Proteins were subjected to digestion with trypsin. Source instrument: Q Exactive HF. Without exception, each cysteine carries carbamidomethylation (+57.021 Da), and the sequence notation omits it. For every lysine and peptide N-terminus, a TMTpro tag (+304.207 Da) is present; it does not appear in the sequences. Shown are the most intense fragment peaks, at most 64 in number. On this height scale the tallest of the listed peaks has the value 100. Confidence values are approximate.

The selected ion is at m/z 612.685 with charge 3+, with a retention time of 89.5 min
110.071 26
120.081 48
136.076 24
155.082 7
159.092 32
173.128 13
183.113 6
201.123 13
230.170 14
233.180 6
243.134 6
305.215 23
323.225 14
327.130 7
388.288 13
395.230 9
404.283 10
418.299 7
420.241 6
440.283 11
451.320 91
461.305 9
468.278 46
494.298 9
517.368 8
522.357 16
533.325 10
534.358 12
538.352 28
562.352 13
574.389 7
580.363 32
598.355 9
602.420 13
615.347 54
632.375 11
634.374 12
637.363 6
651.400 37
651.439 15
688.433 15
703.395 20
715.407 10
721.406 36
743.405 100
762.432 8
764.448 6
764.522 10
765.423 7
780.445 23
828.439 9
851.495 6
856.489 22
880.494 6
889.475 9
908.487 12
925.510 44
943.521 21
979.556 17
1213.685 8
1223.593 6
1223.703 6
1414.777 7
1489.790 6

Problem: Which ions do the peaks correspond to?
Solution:
451.320	y1 +K
580.363	y2 +E
651.400	y3 +A
780.445	y4 +E
468.278	b1 +Y
615.347	b2 +F
743.405	b3 +Q
856.489	b4 +I
943.521	b5 +S
562.352	y2-H2O
634.374	y3-NH3
762.432	y4-H2O
925.510	b5-H2O
440.283	a1
715.407	a3
173.128	internal IS-CO
183.113	internal IS-H2O
201.123	internal IS
243.134	internal LE
120.081	immonium F
136.076	immonium Y
305.215	tag ion

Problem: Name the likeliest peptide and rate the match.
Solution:
1) YFQISLEAEK | 0.99

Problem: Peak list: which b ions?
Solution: b1, b2, b3, b4 and b5.

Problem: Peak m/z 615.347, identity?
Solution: The ion at m/z 615.347 is b2, corresponding to the first 2 residues (YF), charge 1+.

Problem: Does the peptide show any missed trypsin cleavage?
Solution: No site was missed.